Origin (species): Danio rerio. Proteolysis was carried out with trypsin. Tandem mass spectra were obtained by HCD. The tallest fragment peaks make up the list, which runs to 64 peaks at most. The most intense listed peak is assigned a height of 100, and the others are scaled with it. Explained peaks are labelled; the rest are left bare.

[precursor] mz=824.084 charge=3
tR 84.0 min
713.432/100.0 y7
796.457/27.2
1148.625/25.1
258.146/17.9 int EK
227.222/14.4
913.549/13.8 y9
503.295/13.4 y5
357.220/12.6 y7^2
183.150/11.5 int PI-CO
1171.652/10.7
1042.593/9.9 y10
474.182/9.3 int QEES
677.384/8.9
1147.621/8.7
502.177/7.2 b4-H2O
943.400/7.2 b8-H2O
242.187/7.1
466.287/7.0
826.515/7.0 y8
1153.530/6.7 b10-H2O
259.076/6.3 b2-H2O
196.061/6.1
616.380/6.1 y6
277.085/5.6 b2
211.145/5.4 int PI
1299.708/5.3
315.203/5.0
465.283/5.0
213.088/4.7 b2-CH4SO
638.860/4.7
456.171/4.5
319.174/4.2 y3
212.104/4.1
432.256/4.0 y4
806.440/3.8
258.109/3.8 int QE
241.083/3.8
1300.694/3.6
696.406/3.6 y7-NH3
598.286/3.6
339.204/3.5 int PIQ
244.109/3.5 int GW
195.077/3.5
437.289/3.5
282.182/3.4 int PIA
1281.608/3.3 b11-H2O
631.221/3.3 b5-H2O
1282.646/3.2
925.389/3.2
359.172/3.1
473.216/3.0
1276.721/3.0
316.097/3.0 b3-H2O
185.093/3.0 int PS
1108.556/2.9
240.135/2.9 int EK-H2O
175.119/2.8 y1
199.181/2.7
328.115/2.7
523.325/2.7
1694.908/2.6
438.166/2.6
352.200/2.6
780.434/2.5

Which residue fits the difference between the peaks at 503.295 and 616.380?
Taking the difference yields 113.085, in agreement with leucine or isoleucine (L/I), residue mass 113.084.

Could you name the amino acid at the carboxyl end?
Arginine, R.

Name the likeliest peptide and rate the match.
EM(ox)GWEKPSPIQEESIPIALSGR (99%)

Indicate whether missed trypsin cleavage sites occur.
No missed cleavages.

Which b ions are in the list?
b2.

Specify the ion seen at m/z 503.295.
m/z 503.295 is due to y5, that is, the last 5 residues (ALSGR), charge 1+.

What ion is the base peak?
m/z 713.432 is labelled y7, which refers to the last 7 residues (PIALSGR), charge 1+.